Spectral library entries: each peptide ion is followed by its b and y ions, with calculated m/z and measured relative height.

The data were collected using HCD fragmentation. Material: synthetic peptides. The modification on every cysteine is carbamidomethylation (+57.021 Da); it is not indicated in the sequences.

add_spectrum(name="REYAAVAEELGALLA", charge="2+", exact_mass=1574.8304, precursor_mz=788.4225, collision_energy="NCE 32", msms=[(203.139,29,"y2"),(286.151,1,"b2"),(316.223,5,"y3"),(381.201,14,"b7^2+"),(444.282,1,"y5"),(445.722,35,"b8^2+"),(449.214,2,"b3"),(510.243,97,"b9^2+"),(520.251,4,"b4"),(557.366,1,"y6"),(566.785,55,"b10^2+"),(591.289,15,"b5"),(595.296,100,"b11^2+"),(630.815,13,"b12^2+"),(687.357,1,"b13^2+"),(690.357,53,"b6"),(761.394,31,"b7"),(890.437,34,"b8"),(1019.479,86,"b9"),(1132.563,13,"b10"),(1189.585,19,"b11"),(1260.622,76,"b12"),(1373.706,31,"b13")])

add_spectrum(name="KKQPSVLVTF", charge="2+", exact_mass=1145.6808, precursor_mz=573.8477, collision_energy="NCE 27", msms=[(166.086,26,"y1"),(257.197,4,"b2"),(267.134,100,"y2"),(334.708,2,"b6^2+"),(366.202,4,"y3"),(385.256,13,"b3"),(391.250,14,"b7^2+"),(440.784,24,"b8^2+"),(479.286,1,"y4"),(482.309,11,"b4"),(491.308,28,"b9^2+"),(569.341,2,"b5"),(668.409,14,"b6"),(762.440,6,"y7"),(781.493,29,"b7"),(880.561,72,"b8"),(890.498,1,"y8"),(981.609,12,"b9"),(1018.593,2,"y9")])

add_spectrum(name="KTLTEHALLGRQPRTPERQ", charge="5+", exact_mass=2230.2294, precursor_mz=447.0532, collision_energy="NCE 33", msms=[(147.076,20,"y1"),(230.150,1,"b2"),(303.178,3,"y2"),(355.695,4,"b6^2+"),(391.214,4,"b7^2+"),(393.714,1,"y6^2+"),(408.890,1,"y10^3+"),(442.241,7,"y7^2+"),(446.585,5,"y11^3+"),(484.279,21,"y12^3+"),(506.270,5,"y8^2+"),(507.958,54,"y13^3+"),(529.273,12,"y4"),(553.645,43,"y14^3+"),(573.324,3,"b5"),(596.659,25,"y15^3+"),(630.342,100,"y16^3+"),(668.036,9,"y17^3+"),(669.373,2,"y11^2+")])

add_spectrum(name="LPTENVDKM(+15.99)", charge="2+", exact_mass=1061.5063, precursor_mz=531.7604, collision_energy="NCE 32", msms=[(166.053,22,"y1"),(211.144,10,"b2"),(294.148,11,"y2"),(312.192,3,"b3"),(376.168,1,"y6^2+"),(409.175,13,"y3"),(426.692,2,"y7^2+"),(441.234,3,"b4"),(449.237,1,"b8^2+"),(475.218,100,"y8^2+"),(508.244,6,"y4"),(555.277,3,"b5"),(622.286,14,"y5"),(654.346,2,"b6"),(751.329,14,"y6"),(769.373,5,"b7"),(852.377,31,"y7"),(897.468,4,"b8"),(949.430,13,"y8")])

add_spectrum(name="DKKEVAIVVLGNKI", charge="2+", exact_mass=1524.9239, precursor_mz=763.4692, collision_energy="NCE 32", msms=[(132.102,19,"y1"),(244.129,48,"b2"),(260.197,57,"y2"),(372.224,33,"b3"),(431.261,72,"y4"),(501.267,70,"b4"),(544.345,76,"y5"),(600.335,65,"b5"),(641.908,79,"y12^2+"),(643.414,67,"y6"),(671.372,38,"b6"),(697.922,41,"b13^2+"),(705.956,68,"y13^2+"),(742.482,44,"y7"),(784.456,58,"b7"),(855.566,41,"y8"),(883.525,60,"b8"),(926.603,100,"y9"),(982.593,53,"b9"),(1025.672,78,"y10"),(1154.714,91,"y11"),(1266.742,20,"b12")])

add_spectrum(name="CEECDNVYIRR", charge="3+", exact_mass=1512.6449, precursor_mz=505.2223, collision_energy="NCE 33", msms=[(166.114,1,"y2^2+"),(175.119,15,"y1"),(222.656,1,"y3^2+"),(290.081,14,"b2"),(304.187,5,"y4^2+"),(331.220,1,"y2"),(353.722,3,"y5^2+"),(410.743,52,"y6^2+"),(419.123,5,"b3"),(444.304,2,"y3"),(468.257,25,"y7^2+"),(548.272,56,"y8^2+"),(607.367,4,"y4"),(612.793,100,"y9^2+"),(677.314,41,"y10^2+"),(694.181,1,"b5"),(706.436,1,"y5"),(808.224,1,"b6"),(935.506,1,"y7")])

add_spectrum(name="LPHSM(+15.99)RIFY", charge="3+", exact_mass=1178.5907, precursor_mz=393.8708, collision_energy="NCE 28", msms=[(182.081,17,"y1"),(211.144,2,"b2"),(329.150,6,"y2"),(348.203,1,"b3"),(369.689,14,"b6^2+"),(426.231,7,"b7^2+"),(485.234,36,"y7^2+"),(499.766,5,"b8^2+"),(533.761,100,"y8^2+"),(598.335,2,"y4"),(738.372,3,"b6"),(745.370,2,"y5"),(832.402,29,"y6"),(969.461,5,"y7")])